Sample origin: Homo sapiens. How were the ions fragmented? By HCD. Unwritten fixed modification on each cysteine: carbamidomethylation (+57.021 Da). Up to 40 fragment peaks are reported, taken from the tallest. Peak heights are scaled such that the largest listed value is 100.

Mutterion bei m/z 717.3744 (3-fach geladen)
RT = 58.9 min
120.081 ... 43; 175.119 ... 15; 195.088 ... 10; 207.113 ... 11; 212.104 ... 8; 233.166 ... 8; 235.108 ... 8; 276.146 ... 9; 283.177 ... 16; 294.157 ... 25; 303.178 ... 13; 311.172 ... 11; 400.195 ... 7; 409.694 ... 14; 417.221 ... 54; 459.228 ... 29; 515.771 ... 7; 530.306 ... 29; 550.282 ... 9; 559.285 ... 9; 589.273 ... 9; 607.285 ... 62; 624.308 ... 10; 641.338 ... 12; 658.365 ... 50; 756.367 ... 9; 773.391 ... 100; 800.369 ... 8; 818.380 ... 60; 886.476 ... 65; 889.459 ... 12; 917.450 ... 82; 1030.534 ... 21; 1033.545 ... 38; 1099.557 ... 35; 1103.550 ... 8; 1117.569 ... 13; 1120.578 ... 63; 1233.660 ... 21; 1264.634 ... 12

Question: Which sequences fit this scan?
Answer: HGVPSEPGGVLSFLDQINQR
How sure: 0.99

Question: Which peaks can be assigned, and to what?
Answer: 175.119 (y1 +R) | 303.178 (y2 +Q) | 417.221 (y3 +N) | 530.306 (y4 +I) | 658.365 (y5 +Q) | 773.391 (y6 +D) | 886.476 (y7 +L) | 1033.545 (y8 +F) | 1120.578 (y9 +S) | 1233.660 (y10 +L) | 195.088 (b2 +HG) | 294.157 (b3 +V) | 607.285 (b6 +PSE) | 818.380 (b9 +PGG) | 409.694 (b9²⁺) | 917.450 (b10 +V) | 459.228 (b10²⁺) | 1030.534 (b11 +L) | 515.771 (b11²⁺) | 1117.569 (b12 +S) | 559.285 (b12²⁺) | 1264.634 (b13 +F) | 400.195 (y3-NH3) | 641.338 (y5-NH3) | 756.367 (y6-NH3) | 1103.550 (y9-NH3) | 276.146 (b3-H2O) | 589.273 (b6-H2O) | 800.369 (b9-H2O) | 1099.557 (b12-H2O) | 550.282 (b12-H2O²⁺) | 889.459 (a10) | 207.113 (int. SF-CO) | 212.104 (int. PGG) | 235.108 (int. SF) | 311.172 (int. PGGV) | 120.081 (imm F)

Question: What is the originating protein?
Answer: Tyrosine-protein phosphatase non-receptor type 6 (PTPN6, P29350), residues 420 to 439.

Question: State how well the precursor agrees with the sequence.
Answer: Calc. m/z 717.3711, error +4.5 ppm.

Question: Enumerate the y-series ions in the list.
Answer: y1, y2, y3, y4, y5, y6, y7, y8, y9 and y10.